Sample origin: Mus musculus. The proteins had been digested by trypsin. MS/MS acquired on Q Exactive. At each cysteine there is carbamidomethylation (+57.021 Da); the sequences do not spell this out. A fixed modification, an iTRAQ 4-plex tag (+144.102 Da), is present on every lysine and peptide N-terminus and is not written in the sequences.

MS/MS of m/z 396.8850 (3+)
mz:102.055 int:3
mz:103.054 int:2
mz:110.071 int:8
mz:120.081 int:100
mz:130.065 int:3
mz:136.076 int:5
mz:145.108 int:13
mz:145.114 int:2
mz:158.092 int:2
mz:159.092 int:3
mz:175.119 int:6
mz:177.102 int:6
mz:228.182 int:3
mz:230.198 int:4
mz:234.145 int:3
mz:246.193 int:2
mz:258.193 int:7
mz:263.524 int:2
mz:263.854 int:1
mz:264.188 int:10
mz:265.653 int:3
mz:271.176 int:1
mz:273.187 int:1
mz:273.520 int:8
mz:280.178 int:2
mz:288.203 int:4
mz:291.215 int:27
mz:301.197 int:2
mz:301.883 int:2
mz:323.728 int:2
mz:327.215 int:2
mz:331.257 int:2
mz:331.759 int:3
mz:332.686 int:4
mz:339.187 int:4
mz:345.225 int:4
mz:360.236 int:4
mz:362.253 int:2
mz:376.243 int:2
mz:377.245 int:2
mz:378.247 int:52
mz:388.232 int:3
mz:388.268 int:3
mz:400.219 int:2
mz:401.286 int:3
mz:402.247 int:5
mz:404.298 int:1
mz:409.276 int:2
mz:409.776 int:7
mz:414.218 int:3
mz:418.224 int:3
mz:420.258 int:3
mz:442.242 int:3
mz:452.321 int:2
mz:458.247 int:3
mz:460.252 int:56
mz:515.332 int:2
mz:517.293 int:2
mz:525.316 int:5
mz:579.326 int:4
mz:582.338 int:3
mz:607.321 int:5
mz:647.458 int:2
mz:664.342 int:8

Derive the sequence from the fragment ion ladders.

The precursor ion (m/z 396.8850, charge 3+) has a neutral mass of 1187.633 Da.

From a start of water plus a proton (19.018), the y ions read from the C-terminal end:
y1 291.215: +272.197 = K(+144.10)
y2 378.247: +87.032 = S
y3 525.316: +147.069 = F
y4 582.338: +57.022 = G
Intact peptide (MH+) less the final y ion: 606.30 = an unresolved gap

For the b series, read from the N-terminus and start from a proton (1.007):
b1 258.193: +257.186 = L/I with the terminal +144.10
b2 345.225: +87.032 = S
b3 460.252: +115.027 = D
b4 607.321: +147.069 = F
b5 664.342: +57.021 = G
Remainder from the last b ion to MH+ minus water: 506.29 = an unresolved gap

The assignment is LSDFGFSK, and calculation gives its mass as 1187.643 Da. The masses do not tell L from I, so that choice is not read from the ladders.

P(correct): 90%
Ion assignments: 291.215 [y1], 378.247 [y2], 525.316 [y3], 582.338 [y4], 258.193 [b1], 345.225 [b2], 460.252 [b3], 607.321 [b4], 664.342 [b5], 360.236 [y2-H2O], 327.215 [b2-H2O], 442.242 [b3-H2O], 230.198 [a1], 579.326 [a4], 120.081 [imm F], 145.108 [whole tag]